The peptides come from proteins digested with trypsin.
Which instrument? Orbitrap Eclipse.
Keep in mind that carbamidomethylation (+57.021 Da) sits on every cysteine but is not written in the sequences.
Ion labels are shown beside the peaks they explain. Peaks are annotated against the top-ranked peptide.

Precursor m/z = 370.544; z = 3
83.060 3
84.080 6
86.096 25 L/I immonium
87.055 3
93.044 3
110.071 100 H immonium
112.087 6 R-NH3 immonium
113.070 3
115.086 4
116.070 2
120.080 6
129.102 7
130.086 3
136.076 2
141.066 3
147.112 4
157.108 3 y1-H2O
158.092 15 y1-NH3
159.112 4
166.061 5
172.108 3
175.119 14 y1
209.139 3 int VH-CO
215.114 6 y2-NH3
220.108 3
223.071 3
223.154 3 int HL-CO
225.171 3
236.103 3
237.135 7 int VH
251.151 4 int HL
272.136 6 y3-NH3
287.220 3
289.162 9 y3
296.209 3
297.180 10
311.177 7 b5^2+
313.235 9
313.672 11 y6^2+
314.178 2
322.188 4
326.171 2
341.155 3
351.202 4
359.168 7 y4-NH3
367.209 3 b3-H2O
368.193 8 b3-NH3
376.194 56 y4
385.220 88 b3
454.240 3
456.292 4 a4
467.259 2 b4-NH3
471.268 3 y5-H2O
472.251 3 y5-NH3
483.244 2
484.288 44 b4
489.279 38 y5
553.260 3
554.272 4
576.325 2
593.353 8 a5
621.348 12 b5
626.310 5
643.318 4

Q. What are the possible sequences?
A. RLDVHLSGGR
Assignment confidence: very strong
Other possibilities: -

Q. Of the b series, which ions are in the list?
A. b3, b4 and b5.

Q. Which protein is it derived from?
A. Small nuclear ribonucleoprotein G (TGME49_314790, A0A125YU70), residues 21 to 30.

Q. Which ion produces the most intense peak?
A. The ion H immonium gives the peak at m/z 110.071; it corresponds to the immonium ion of histidine.

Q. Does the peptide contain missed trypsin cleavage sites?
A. 1, on the C-terminal side of R1.